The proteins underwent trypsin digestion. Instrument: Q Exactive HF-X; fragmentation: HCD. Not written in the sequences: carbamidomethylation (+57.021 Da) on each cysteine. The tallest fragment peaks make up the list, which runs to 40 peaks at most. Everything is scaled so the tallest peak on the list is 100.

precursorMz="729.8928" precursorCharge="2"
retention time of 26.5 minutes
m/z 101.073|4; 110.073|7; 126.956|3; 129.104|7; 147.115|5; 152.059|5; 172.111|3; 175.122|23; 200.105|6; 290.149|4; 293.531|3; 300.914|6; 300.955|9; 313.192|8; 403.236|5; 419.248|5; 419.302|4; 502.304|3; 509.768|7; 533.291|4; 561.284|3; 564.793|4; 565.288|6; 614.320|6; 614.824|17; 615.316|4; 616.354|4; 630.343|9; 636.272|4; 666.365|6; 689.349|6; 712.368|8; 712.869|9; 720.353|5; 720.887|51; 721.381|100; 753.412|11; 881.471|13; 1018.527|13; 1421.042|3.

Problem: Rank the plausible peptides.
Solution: QALQHQHNVLDR [secure, 99%]

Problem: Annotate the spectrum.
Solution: 101.07 (a1+); 110.07 (H immonium); 172.11 (a2+); 175.12 (y1+); 200.11 (b2+); 290.15 (y2+); 313.19 (b3+); 403.24 (y3+); 502.30 (y4+); 509.77 (y8++); 561.28 (b5-NH3+); 564.79 (y9-H2O++); 565.29 (y9-NH3++); 616.35 (y5+); 630.34 (y10++); 689.35 (b6-NH3+); 720.89 (parent-H2O++); 721.38 (parent-NH3++); 753.41 (y6+); 881.47 (y7+); 1018.53 (y8+)

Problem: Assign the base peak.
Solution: m/z 721.381: parent-NH3++, the whole peptide after loss of ammonia.

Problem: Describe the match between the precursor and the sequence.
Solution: We calculate m/z 729.8817, so the error is +15.3 ppm.

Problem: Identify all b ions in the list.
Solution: b2 and b3.